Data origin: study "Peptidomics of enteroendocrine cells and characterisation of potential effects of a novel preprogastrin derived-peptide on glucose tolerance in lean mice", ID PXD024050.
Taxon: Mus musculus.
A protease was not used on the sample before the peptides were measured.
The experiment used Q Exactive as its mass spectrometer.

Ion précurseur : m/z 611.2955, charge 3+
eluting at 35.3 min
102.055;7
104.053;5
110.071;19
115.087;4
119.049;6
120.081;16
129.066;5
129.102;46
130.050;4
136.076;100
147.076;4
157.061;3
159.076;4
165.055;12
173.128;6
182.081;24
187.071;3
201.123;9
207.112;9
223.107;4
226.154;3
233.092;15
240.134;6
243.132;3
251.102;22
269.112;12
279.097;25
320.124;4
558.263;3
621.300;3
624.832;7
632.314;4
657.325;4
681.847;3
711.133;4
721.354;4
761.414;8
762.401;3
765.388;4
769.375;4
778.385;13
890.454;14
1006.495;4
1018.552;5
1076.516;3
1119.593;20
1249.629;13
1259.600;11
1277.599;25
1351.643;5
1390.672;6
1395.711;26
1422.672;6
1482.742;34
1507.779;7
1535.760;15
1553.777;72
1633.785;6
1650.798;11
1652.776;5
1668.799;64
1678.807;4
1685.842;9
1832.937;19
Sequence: YDASFETKESRKEEL
Match probability: 99%
Chemical formula: C79H122N20O30; Precursor error: +0.6 ppm; Backbone bonds with an ion: 8 of 14; From protein: Destrin (Dstn, Q9R0P5); Observed mass: 1830.865 Da; Order taken from the database: F5-E6, S10-L15
Assigned peaks: [(102.055, "imm(E)"), (120.081, "imm(F)"), (136.076, "imm(Y)"), (159.076, "int AS"), (187.071, "int DA"), (243.132, "y2-H2O"), (251.102, "a2"), (279.097, "b2"), (761.414, "y6"), (890.454, "y7"), (1018.552, "y8"), (1119.593, "y9"), (1395.711, "y11"), (1482.742, "y12"), (1535.760, "y13-H2O"), (1553.777, "y13"), (1650.798, "y14-H2O"), (1668.799, "y14")]